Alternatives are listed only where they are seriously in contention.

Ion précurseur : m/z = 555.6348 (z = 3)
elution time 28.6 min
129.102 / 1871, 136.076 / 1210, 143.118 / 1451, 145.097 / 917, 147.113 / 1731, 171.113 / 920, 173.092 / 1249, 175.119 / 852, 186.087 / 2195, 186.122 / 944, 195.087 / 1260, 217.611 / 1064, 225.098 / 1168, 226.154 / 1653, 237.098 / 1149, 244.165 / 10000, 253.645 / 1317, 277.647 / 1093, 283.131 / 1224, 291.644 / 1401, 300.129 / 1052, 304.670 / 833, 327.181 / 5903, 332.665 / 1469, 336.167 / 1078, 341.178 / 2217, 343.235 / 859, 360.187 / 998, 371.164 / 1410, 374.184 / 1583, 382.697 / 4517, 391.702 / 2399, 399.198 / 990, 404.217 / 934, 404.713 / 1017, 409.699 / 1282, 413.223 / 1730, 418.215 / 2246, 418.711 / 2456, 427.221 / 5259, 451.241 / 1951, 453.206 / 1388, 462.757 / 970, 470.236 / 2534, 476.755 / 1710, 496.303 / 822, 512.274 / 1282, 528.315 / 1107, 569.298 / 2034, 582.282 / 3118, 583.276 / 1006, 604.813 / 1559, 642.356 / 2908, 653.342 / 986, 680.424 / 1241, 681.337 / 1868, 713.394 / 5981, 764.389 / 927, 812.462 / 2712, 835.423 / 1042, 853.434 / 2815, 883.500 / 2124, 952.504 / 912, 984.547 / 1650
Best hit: HGAK[+57.0215]MVTAVANANVPK
Certainty: tentative, 60%
Competing matches: H[+57.0215]GAKMVTAVANANVPK (speculative, 10%); something else (speculative, 30%)
Localization is not certain.
Neutral mass: 1663.883 Da
Interpreted peaks (first sequence): 129.10 is y1-18; 143.12 is int AV-28; 145.10 is int TA-28; 147.11 is y1; 171.11 is int AV; 173.09 is int TA; 186.09 is int AN; 195.09 is b2; 217.61 is b4-17^2; 226.15 is y2-18; 244.17 is y2; 283.13 is b5-17^2; 291.64 is b5^2; 300.13 is int NAN; 332.67 is b6-17^2; 341.18 is b6^2; 343.24 is y3; 382.70 is b7-18^2; 391.70 is b7^2; 399.20 is int NANV; 418.22 is b8-18^2; 418.71 is b8-17^2; 427.22 is b8^2; 451.24 is b4; 476.76 is b9^2; 512.27 is b10^2; 528.32 is y5; 569.30 is b11^2; 582.28 is b5; 604.81 is b12^2; 642.36 is y6; 713.39 is y7; 764.39 is b7-18; 812.46 is y8; 835.42 is b8-18; 853.43 is b8; 883.50 is y9; 952.50 is b9; 984.55 is y10

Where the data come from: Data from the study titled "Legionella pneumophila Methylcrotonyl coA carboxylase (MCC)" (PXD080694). The study covers Legionella pneumophila subsp. pneumophila and Legionella pneumophila subsp. pneumophila str. Philadelphia 1. Sample conditions: strain: Philadelphia 1 (ATCC 33152); extract: StrepXT affinity purification, SDS-PAGE gel band. Enzymatic digestion was performed using trypsin. Instrument for these spectra: Orbitrap Exploris 240.